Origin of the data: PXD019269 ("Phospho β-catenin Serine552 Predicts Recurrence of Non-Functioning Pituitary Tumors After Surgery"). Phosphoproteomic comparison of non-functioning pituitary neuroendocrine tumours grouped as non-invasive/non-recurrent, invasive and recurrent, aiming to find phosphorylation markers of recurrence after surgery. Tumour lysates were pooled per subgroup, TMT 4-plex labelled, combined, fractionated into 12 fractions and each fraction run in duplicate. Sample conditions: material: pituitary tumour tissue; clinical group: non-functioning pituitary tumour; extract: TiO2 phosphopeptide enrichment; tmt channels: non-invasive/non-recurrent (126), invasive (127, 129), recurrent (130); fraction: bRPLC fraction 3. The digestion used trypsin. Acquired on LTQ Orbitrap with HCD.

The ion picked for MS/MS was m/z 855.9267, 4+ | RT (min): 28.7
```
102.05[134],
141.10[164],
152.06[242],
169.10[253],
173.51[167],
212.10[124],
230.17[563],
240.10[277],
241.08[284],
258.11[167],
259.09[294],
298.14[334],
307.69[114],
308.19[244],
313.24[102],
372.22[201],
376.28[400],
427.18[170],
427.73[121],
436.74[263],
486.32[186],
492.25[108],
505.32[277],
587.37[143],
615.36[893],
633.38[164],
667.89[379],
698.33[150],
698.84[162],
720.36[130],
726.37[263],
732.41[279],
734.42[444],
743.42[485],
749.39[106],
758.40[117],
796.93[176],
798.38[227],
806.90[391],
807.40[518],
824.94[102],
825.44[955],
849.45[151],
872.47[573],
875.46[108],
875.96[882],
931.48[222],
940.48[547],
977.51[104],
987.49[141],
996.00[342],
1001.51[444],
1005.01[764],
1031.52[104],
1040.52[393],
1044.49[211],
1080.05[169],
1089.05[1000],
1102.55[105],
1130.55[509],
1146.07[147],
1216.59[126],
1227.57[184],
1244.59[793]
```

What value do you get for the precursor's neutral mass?
First m/z − 1.00728, then × 4: 3419.678 Da.

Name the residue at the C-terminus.
Lysine, i.e. K.

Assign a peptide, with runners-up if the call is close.
(ac)-SQK(tmt)QEEENPAEETGEEK(tmt)QDTQEK(tmt), 99%

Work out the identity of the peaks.
m/z 102.05: a1
m/z 141.10: internal PA-CO
m/z 169.10: internal PA
m/z 212.10: internal NP
m/z 230.17: cleaved tag
m/z 240.10: b2-H2O
m/z 241.08: b2-NH3
m/z 258.11: b2
m/z 259.09: internal EE
m/z 298.14: internal PAE
m/z 308.19: b3²⁺
m/z 372.22: b4²⁺
m/z 376.28: y1
m/z 427.18: internal PAEE
m/z 427.73: b5-H2O²⁺
m/z 436.74: b5²⁺
m/z 486.32: internal QK(tmt)
m/z 492.25: b6-H2O²⁺
m/z 505.32: y2
m/z 587.37: a3
m/z 615.36: b3
m/z 633.38: y3
m/z 667.89: y7²⁺
m/z 698.33: b10-NH3²⁺
m/z 698.84: b10-NH3²⁺ M+1
m/z 726.37: y15³⁺
m/z 732.41: y8²⁺
m/z 734.42: y4
m/z 743.42: b4
m/z 796.93: y9²⁺
m/z 807.40: y17³⁺
m/z 825.44: y10²⁺
m/z 849.45: y5
m/z 872.47: b5
m/z 875.96: y11²⁺
m/z 931.48: y12-H2O²⁺
m/z 940.48: y12²⁺
m/z 977.51: y6
m/z 996.00: y13-H2O²⁺
m/z 1001.51: b6
m/z 1005.01: y13²⁺
m/z 1031.52: y14-H2O²⁺
m/z 1040.52: y14²⁺
m/z 1080.05: y15-H2O²⁺
m/z 1089.05: y15²⁺
m/z 1102.55: a7
m/z 1130.55: b7
m/z 1146.07: y16²⁺
m/z 1216.59: a8
m/z 1227.57: b8-NH3
m/z 1244.59: b8

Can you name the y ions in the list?
y1, y2, y3, y4, y5, y6, y7, y8, y9, y10, y11, y12, y13, y14, y15, y16 and y17.

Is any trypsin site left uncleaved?
The enzyme failed to cut after K3 and K17, giving a count of 2.

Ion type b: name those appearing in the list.
b2, b3, b4, b5, b6, b7 and b8.

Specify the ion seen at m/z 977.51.
Identity of m/z 977.51: y6 - the last 6 residues (QDTQEK), charge 1+.